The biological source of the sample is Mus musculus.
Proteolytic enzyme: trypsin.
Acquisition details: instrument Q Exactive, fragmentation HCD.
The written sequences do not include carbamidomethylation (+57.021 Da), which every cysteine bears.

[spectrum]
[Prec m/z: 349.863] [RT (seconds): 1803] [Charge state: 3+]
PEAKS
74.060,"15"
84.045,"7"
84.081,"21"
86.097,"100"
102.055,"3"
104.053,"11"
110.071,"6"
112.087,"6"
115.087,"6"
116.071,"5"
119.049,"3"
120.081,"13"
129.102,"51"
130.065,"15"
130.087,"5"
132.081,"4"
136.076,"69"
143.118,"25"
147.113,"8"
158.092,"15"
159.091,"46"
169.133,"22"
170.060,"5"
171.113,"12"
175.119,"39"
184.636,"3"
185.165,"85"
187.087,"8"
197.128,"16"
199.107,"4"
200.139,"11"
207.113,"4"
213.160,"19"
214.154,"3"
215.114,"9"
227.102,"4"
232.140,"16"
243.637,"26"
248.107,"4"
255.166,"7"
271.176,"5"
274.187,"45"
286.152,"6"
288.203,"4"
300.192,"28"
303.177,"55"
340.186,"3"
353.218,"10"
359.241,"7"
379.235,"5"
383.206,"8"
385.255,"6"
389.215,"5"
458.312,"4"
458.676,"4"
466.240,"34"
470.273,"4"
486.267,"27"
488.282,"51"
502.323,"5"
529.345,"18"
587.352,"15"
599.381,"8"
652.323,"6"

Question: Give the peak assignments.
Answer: y1 +R = 175.119, y2 +G = 232.140, y3 +A = 303.177, y4 +Y = 466.240, y5 +W = 652.323, b2 +AK = 200.139, y1-NH3 = 158.092, y2-NH3 = 215.114, y3-NH3 = 286.152, b4-NH3 = 379.235, int. PVW = 383.206, K-NH3 immonium = 84.081, R-NH3 immonium = 112.087, Y immonium = 136.076, W immonium = 159.091

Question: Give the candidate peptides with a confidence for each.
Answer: AKPVWYAGR
Certainty: very strong, 98%
Also possible: nothing close

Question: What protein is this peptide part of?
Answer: 2-oxoglutarate dehydrogenase complex component E1 (Ogdh, Q60597), residues 980 to 988.

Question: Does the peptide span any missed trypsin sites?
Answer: It has none.

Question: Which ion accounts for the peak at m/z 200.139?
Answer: The peak at m/z 200.139 is assigned to b2, which represents the first 2 residues (AK), charge 1+.